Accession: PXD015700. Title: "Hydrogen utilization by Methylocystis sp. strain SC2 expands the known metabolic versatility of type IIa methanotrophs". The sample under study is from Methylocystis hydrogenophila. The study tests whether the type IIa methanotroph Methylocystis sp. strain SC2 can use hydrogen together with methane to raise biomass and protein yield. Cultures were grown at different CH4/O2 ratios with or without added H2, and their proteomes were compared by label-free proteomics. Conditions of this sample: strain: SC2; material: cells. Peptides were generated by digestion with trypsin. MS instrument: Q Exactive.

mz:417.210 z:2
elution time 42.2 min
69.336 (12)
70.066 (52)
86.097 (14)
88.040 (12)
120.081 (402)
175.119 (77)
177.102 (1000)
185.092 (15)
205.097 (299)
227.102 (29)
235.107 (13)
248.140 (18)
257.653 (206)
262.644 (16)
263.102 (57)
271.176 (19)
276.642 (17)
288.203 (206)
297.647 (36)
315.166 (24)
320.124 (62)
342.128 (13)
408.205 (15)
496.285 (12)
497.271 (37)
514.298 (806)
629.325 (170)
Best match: GFDPEIR
Probability correct: 0.95
Modified residues: none
Formula: C37H56N10O12
Explained intensity: 97%
Backbone bonds with an ion: 4 of 6
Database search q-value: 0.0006
Neutral mass: 832.405 Da
Fragment ions:
69.336 (12) n/a
70.066 (52) imm P
86.097 (14) imm L/I
88.040 (12) imm D
120.081 (402) imm F
175.119 (77) y1+
177.102 (1000) a2+
185.092 (15) n/a
205.097 (299) b2+
227.102 (29) PE internal
235.107 (13) FD-CO internal
248.140 (18) n/a
257.653 (206) y4++
262.644 (16) n/a
263.102 (57) FD internal
271.176 (19) y2-NH3+
276.642 (17) n/a
288.203 (206) y2+
297.647 (36) n/a
315.166 (24) y5++
320.124 (62) b3+
342.128 (13) DPE internal
408.205 (15) prec-H2O++
496.285 (12) y4-H2O+
497.271 (37) y4-NH3+
514.298 (806) y4+
629.325 (170) y5+